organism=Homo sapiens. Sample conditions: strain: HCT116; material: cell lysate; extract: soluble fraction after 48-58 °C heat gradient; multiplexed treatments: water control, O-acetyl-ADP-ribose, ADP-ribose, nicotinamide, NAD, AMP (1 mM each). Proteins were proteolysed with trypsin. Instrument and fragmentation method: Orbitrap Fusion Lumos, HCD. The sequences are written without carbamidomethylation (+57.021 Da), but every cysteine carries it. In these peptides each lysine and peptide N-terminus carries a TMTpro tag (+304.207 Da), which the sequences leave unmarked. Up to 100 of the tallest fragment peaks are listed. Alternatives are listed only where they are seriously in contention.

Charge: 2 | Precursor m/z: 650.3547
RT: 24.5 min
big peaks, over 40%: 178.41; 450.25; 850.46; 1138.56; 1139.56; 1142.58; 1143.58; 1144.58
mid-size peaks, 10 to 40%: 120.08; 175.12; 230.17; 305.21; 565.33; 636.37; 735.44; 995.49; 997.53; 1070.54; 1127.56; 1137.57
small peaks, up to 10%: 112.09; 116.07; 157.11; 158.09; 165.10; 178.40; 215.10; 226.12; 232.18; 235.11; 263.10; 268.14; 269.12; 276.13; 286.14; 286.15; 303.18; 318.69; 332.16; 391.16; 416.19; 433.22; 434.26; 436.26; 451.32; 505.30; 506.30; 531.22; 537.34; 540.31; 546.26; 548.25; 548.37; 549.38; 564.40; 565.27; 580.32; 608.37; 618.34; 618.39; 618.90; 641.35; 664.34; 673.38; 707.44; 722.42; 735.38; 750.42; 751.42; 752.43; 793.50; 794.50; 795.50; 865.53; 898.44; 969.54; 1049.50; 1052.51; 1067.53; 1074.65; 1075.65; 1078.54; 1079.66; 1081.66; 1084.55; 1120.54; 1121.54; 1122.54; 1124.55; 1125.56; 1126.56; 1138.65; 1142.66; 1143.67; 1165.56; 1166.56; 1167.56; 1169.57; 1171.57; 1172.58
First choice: PYAVDFQR
Match probability: 99%
Formula: C54[13C]7H91N13[15N]2O16; Monoisotopic mass: 1298.6944 Da; Precursor mass error: +0.4 ppm; Protein's organism: Homo sapiens; Stretches of unproven order: none
Assigned peaks:
mz,ion
175.12,y1
303.18,y2
450.25,y3
565.27,y4
664.34,y5
735.38,y6
898.44,y7
565.33,b2
636.37,b3
735.44,b4
850.46,b5
997.53,b6
157.11,y1-H2O
158.09,y1-NH3
286.15,y2-NH3
433.22,y3-NH3
548.25,y4-NH3
537.34,a2
608.37,a3
707.44,a4
969.54,a6
641.35,parent-H2O^2+
286.14,internal AVD
391.16,internal DFQ
112.09,imm. R-NH3
120.08,imm. F
305.21,cleaved tag